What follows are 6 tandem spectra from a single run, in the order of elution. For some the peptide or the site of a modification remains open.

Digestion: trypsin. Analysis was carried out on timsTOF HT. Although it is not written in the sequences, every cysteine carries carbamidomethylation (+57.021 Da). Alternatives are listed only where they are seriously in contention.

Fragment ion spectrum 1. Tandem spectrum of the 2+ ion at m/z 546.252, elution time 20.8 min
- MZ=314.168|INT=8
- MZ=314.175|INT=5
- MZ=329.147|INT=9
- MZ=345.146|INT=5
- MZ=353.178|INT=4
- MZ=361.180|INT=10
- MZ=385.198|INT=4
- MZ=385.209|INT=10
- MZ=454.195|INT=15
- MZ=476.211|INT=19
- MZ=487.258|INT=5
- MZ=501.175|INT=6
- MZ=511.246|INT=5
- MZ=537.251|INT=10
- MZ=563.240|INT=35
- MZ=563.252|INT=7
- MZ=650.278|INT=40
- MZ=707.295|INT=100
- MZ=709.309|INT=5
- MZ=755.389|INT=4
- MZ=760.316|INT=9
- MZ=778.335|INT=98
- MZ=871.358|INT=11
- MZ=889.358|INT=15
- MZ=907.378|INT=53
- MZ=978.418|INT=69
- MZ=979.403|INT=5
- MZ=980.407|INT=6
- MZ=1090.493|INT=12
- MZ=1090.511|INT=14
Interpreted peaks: 361.18 y3+, 476.21 y4+, 563.24 y5+, 650.28 y6+, 707.30 y7+, 778.34 y8+, 907.38 y9+, 454.20 y9++, 978.42 y10+, 314.17 b3+, 385.21 b4+, 345.15 y7-H2O++, 760.32 y8-H2O+, 889.36 y9-H2O+, 511.25 b6-H2O+, 537.25 p-H2O++, 329.15 int(AEAG)
Top candidate: IAEAGSSDADR (almost certain, 99%)
Share of listed intensity explained: 85%
Stretches of unproven order: A9-R11

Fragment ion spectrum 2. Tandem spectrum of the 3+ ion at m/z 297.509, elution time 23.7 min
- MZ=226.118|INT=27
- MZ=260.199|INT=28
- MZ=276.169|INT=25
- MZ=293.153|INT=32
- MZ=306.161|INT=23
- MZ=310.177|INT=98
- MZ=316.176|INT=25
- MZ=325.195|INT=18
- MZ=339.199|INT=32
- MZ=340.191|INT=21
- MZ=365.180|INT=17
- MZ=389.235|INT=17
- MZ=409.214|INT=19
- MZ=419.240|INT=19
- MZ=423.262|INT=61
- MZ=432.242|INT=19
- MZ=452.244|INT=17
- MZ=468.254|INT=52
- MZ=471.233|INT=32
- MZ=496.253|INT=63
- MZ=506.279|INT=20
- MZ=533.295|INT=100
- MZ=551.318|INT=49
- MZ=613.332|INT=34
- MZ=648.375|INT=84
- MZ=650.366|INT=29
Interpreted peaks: 310.18 y2+, 423.26 y3+, 551.32 y4+, 648.38 y5+, 340.19 b4+, 468.25 b5+, 293.15 y2-NH3+, 316.18 y5-NH3++, 226.12 b3-NH3+
Top candidate: GGKPQIYK (highly likely, 95%)
Share of listed intensity explained: 46%
Stretches of unproven order: G1-K3, Y7-K8

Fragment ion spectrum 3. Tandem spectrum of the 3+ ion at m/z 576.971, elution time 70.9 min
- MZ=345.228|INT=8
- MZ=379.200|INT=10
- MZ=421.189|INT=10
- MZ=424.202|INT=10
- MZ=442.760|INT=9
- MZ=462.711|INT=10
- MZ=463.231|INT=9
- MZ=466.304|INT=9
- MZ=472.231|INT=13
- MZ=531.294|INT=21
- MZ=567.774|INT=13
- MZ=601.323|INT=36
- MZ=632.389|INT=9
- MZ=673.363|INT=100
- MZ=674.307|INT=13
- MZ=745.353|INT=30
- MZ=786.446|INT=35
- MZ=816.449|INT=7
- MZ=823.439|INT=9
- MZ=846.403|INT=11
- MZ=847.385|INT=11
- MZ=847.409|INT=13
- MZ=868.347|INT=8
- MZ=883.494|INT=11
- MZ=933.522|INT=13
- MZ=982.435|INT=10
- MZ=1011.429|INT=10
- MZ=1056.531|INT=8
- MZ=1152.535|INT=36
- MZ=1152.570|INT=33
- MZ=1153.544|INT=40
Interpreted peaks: 345.23 y3+, 531.29 y5+, 673.36 y7+, 786.45 y8+, 883.49 y9+, 745.35 b7+, 846.40 b8+, 1056.53 b10+, 379.20 b4-NH3+
Top candidate: APNLAYDTPIAAADGLR (highly likely, 90%)
Share of listed intensity explained: 42%
Stretches of unproven order: A1-D7, A13-D14, G15-R17

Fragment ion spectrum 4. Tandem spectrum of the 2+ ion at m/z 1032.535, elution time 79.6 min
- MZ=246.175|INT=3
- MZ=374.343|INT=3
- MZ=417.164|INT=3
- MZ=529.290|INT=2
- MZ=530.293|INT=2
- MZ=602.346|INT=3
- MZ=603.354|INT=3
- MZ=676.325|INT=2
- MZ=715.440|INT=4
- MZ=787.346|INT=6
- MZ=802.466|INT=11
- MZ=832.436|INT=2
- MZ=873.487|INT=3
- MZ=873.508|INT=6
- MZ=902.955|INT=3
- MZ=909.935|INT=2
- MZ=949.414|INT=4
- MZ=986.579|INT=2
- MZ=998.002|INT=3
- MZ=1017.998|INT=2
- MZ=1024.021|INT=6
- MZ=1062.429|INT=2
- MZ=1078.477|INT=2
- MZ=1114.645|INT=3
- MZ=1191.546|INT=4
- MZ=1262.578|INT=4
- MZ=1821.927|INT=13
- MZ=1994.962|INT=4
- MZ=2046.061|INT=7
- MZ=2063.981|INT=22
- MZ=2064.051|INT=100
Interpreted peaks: 602.35 y5+, 715.44 y6+, 802.47 y7+, 873.51 y8+, 986.58 y9+, 1114.65 y10+, 1821.93 y16+, 787.35 b7+, 1078.48 b9+, 1191.55 b10+, 1262.58 b11+, 902.96 y16-NH3++, 1024.02 p-NH3++, 2064.05 p+, 417.16 int(TAED)
Top candidate: LETAEDQYQLASLDQLVK (highly likely, 90%)
Share of listed intensity explained: 72%
Stretches of unproven order: L1-E2, T3-Q7, D14-K18

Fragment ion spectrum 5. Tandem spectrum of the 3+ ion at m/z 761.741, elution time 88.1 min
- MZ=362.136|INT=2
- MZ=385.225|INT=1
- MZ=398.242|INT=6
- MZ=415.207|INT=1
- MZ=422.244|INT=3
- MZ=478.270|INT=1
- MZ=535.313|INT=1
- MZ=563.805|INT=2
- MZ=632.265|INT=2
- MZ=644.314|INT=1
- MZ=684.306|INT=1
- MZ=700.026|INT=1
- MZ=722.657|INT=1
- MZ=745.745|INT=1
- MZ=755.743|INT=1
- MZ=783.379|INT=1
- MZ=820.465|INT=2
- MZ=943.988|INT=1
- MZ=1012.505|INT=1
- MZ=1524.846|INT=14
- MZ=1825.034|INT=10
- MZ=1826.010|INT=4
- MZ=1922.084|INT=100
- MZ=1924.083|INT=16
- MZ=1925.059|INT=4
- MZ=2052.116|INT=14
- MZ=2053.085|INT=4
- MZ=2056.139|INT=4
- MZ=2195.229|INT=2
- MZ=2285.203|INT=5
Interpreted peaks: 398.24 y4+, 1825.03 y17+, 1922.08 y18+, 362.14 b3+, 684.31 b6+, 783.38 b7+, 755.74 p-H2O+++, 422.24 int(PPQV)
Top candidate: TEMPPQVPIHVSLDILDPGPK (highly likely, 90%)
Share of listed intensity explained: 59%
Stretches of unproven order: T1-M3, P5-Q6, P8-D17, P18-K21

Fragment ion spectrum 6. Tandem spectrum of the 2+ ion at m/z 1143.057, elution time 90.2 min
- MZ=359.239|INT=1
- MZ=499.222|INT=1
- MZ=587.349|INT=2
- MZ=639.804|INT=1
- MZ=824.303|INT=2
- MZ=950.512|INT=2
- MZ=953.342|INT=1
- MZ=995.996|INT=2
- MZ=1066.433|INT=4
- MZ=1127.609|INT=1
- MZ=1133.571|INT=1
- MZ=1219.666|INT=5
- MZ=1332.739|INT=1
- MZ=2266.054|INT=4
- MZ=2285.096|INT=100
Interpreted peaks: 359.24 y3+, 587.35 y5+, 1219.67 y11+, 1332.74 y12+, 824.30 b9+, 953.34 b10+, 1066.43 b11+, 2285.10 p+
Top candidate: AGDSSDSGFELPAYTTVDLLAR (about even, 60%)